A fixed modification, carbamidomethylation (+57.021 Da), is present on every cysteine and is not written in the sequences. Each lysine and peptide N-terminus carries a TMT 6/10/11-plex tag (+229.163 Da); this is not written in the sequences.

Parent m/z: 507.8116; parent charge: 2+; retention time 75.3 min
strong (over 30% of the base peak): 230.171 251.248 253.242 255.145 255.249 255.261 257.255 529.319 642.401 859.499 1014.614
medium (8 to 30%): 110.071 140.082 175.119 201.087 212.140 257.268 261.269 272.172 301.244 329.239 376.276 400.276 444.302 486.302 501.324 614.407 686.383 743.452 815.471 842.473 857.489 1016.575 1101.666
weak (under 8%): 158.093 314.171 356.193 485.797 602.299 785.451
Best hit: VAELTPR, probability 99%
PTMs: only the fixed ones
Molecular formula: C42[13C]4H80N11[15N]O13
Matched intensity: 47%
Cleavages seen: 6 of 6
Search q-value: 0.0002
Protein: Si:ch211-175m2.5 (A0A3Q2DFW1)
Protein positions: 155-161
Order taken from the database: none
Peak assignments: 529.319 = b_3, 230.171 = intact tag, 1014.614 = precursor, 255.145 = y_2-NH3, 642.401 = b_4, 175.119 = y_1, 686.383 = y_6, 400.276 = b_2, 486.302 = y_4, 272.172 = y_2, 329.239 = b_1, 301.244 = a_1, 501.324 = a_3, 743.452 = b_5, 614.407 = a_4, 158.093 = y_1-NH3, 356.193 = y_3-NH3, 314.171 = internal AEL

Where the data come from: Biological source: Cyprinodon variegatus. Recorded for this sample: run type: fraction series; material: liver; sex: male; TMT mix: 5 ethinyl estradiol 100 ng/L pools and 5 solvent control (DMSO) pools; time: 7 days exposure. The digesting enzyme was trypsin. Acquisition instrument: LTQ Orbitrap Elite.